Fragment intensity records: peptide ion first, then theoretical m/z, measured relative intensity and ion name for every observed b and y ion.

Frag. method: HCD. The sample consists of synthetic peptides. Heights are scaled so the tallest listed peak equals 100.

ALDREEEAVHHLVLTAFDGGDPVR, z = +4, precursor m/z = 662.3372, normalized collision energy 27
175.119:14[y1] 185.128:5[b2] 186.124:9[y3++] 371.240:44[y3] 422.196:5[b7++] 431.706:9[y8++]
467.569:4[b12+++] 486.267:9[y4] 500.592:5[b13+++] 507.249:5[b9++] 543.289:17[y5] 571.969:4[b15+++]
595.648:13[b16+++] 600.310:67[y6] 601.988:4[y17+++] 644.307:19[b11++] 645.002:7[y18+++] 683.013:6[b18+++]
700.849:34[b12++] 715.337:77[y7] 750.384:45[b13++] 783.065:11[y21+++] 806.926:40[b14++] 821.407:100[y22+++]
857.450:20[b15++] 862.405:23[y8] 866.960:4[y16++] 892.968:41[b16++] 966.502:10[b17++] 967.000:7[y18++]
1013.490:6[b9] 1052.526:7[b19++] 1150.549:3[b10]

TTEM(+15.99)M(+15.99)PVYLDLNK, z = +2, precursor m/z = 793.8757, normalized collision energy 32
147.113:13[y1] 203.103:13[b2] 261.156:34[y2] 332.145:12[b3] 374.240:27[y3] 479.181:20[b4]
481.271:6[y8++] 489.267:37[y4] 554.789:6[y9++] 602.351:28[y5] 626.216:7[b5] 628.307:8[y10++]
765.414:44[y6] 822.337:3[b7] 864.483:7[y7] 961.535:100[y8] 985.401:2[b8] 1108.571:13[y9]
1255.606:4[y10] 1384.649:2[y11]

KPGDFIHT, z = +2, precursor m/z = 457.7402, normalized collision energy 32
226.155:14[b2] 257.124:20[y2] 370.208:25[y3] 393.693:30[y7++] 398.203:16[b4] 517.277:15[y4]
545.272:28[b5] 632.304:5[y5] 658.356:14[b6] 689.325:23[y6] 786.378:100[y7]

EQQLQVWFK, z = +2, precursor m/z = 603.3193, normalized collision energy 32
147.113:39[y1] 258.108:26[b2] 294.181:75[y2] 386.167:11[b3] 480.261:100[y3] 579.329:65[y4]
707.388:68[y5] 726.378:4[b6] 820.472:76[y6] 948.530:55[y7]

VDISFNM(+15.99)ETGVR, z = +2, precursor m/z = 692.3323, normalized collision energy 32
175.119:31[y1] 215.103:67[b2] 274.187:6[y2] 328.187:15[b3] 331.209:23[y3] 354.671:2[y6++]
411.692:11[y7++] 415.219:13[b4] 432.257:34[y4] 485.227:11[y8++] 528.743:9[y9++] 561.299:31[y5]
562.287:7[b5] 585.285:7[y10++] 708.334:25[y6] 822.377:73[y7] 823.365:20[b7] 969.446:52[y8]
1056.478:100[y9] 1169.562:12[y10] 1284.589:9[y11]

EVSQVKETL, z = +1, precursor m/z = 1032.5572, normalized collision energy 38
132.102:8[y1] 229.118:100[b2] 233.150:12[y2] 316.150:20[b3] 444.209:45[b4] 490.287:42[y4]
543.277:16[b5] 589.356:6[y5] 800.415:13[b7]

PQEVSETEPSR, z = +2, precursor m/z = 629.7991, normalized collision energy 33
175.119:6[y1] 226.119:79[b2] 262.151:1[y2] 355.161:59[b3] 359.204:36[y3] 454.230:18[b4]
488.246:8[y4] 541.262:2[b5] 581.273:2[y10++] 589.294:27[y5] 670.304:1[b6] 718.337:17[y6]
805.369:86[y7] 900.395:1[b8] 904.437:54[y8] 1033.480:100[y9] 1161.538:20[y10]

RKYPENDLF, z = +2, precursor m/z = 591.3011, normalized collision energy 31
166.086:15[y1] 279.170:7[y2] 285.203:4[b2] 337.685:5[b5++] 394.706:7[b6++] 448.267:18[b3]
452.220:100[b7++] 508.762:18[b8++] 545.319:1[b4] 674.362:13[b5] 734.336:6[y6] 788.405:11[b6]
903.432:50[b7] 1016.516:7[b8]